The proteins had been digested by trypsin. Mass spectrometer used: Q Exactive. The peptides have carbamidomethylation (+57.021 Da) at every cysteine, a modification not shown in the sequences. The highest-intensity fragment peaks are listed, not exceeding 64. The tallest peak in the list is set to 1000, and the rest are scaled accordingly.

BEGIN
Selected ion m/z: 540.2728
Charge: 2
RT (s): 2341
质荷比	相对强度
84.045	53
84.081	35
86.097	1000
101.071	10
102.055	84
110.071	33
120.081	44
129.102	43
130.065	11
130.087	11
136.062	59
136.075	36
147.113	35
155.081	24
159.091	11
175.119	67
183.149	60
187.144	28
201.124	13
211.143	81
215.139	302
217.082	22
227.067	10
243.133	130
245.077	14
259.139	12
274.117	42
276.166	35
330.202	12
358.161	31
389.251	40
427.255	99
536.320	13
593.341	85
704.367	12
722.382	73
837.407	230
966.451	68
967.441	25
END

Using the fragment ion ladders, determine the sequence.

Precursor m/z = 540.2728, charge = 2+, neutral mass = 1078.531 Da.

y ladder as read from the C-terminus, with water plus a proton (19.018) as the base:
y1 175.119: +156.101 = R
y2 276.166: +101.047 = T
y3 389.251: +113.085 = L/I
y4 536.320: +147.069 = F
y5 593.341: +57.021 = G
y6 722.382: +129.041 = E
y7 837.407: +115.025 = D
y8 966.451: +129.044 = E
End of the y ladder to MH+: 113.09 = L/I

Here is the b series, read from the N-terminus and starting from a proton (1.007):
b2 243.133: +242.126 = possibly E + L/I, or K + N (order not shown)
b3 358.161: +115.028 = D

The spectrum matches LEDEGFLTR, whose calculated mass is 1078.529 Da. Note that the steps do not separate L from I.

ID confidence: confident
Marked peaks:
84.045 → Imm-E-H2O
86.097 → Imm-L/I
102.055 → Imm-E
120.081 → Imm-F
175.119 → y(1)
215.139 → a(2)
217.082 → internal ED-CO
227.067 → internal ED-H2O
243.133 → b(2)
245.077 → internal ED
259.139 → y(2)-NH3
276.166 → y(2)
358.161 → b(3)
389.251 → y(3)
536.320 → y(4)
593.341 → y(5)
704.367 → y(6)-H2O
722.382 → y(6)
837.407 → y(7)
966.451 → y(8)